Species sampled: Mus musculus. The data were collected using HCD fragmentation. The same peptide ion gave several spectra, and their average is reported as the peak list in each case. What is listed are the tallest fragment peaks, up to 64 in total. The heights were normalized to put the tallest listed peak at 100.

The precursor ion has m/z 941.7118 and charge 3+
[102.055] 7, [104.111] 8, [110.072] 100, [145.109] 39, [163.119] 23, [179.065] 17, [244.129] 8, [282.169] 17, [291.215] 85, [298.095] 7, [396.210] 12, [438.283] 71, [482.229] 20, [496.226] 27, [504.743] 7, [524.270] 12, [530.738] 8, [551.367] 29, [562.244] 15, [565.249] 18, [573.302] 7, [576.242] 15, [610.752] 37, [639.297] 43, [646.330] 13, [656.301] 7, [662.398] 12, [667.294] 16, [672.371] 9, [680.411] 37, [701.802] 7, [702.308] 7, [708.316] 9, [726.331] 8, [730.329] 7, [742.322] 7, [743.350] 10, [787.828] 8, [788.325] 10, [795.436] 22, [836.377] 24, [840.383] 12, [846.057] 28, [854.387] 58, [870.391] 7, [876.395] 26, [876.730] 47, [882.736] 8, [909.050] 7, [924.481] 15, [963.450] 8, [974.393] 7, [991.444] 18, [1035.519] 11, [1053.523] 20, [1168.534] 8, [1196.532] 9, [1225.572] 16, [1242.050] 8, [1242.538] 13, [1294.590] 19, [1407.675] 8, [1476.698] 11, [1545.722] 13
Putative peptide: (+144.10)-HNQDSQHC(+57.02)S(+79.97)LS(+79.97)GDEEDELFK(+144.10)
Est. probability: 99%
Molecular formula: C104[13C]6H169N31[15N]2O48P2S; Theoretical neutral mass: 2822.1136 Da; Share of listed intensity explained: 66%; Organism: Mus musculus; Order taken from the database: S9-S11, G12-D13
Marked peaks: immonium E 102.055; immonium H 110.072; cleaved tag 145.109; b1 282.169; y1 291.215; int. HC(+57.02) 298.095; b2 396.210; y2 438.283; b7++ 496.226; b3 524.270; y3 551.367; b8++ 576.242; b9-H3PO4++ 610.752; b4 639.297; y4-H2O 662.398; b10-H3PO4++ 667.294; y4 680.411; b5-H2O 708.316; b5 726.331; y5 795.436; b6-H2O 836.377; b6 854.387; parent-H3PO4+++ 909.050; y6 924.481; a7 963.450; b7 991.444; y7-H2O 1035.519; y7 1053.523; y9 1225.572; y10-H3PO4 1294.590; y11-H3PO4 1407.675